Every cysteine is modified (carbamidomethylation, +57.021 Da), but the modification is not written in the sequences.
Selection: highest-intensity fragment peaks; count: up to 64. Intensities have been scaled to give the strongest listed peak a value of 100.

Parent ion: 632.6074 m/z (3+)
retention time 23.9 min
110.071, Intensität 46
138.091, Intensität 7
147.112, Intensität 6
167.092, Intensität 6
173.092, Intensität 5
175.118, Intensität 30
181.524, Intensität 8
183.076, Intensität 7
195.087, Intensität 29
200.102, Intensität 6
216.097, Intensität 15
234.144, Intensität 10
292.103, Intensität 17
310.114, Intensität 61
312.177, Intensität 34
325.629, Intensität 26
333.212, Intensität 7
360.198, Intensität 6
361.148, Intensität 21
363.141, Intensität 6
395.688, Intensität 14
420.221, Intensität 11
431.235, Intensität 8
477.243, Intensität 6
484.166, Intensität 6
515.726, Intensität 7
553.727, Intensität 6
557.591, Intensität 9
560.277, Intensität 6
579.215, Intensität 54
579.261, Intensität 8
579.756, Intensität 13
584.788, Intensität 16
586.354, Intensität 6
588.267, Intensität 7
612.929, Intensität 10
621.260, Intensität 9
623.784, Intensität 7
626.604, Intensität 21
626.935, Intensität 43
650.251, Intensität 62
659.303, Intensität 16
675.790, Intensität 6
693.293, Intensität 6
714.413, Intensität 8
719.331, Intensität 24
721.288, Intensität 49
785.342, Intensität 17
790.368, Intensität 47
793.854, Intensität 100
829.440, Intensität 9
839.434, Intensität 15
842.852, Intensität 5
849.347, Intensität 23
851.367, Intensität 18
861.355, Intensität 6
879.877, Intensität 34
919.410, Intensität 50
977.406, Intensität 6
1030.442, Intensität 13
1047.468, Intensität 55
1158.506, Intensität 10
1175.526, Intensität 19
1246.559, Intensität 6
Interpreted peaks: y1 at 175.12, y9 at 1175.53, y9^2 at 588.27, y10 at 1246.56, y10^2 at 623.78, b6 at 650.25, b6^2 at 325.63, b7 at 721.29, b7^2 at 361.15, b15^2 at 861.36, y9-NH3 at 1158.51, y9-H2O^2 at 579.26, y9-NH3^2 at 579.76, a7 at 693.29, precursor-H2O^3 at 626.60, precursor-NH3^3 at 626.94, Imm-H at 110.07
Peptide call: (pyro)-QSADHQAAEQFCAFFR (toss-up)

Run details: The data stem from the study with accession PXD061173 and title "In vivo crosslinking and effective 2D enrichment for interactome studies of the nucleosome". Taxonomy: Homo sapiens. Sample conditions: strain: K562; material: whole cells; treatment: in vivo crosslinking with DSBSO; dose: 2 mM DSBSO; extract: DBCO bead affinity enrichment of crosslinked peptides, size exclusion fractionation; fraction: SEC fraction 9. The peptides come from proteins digested with trypsin. Setup: Orbitrap Eclipse, HCD.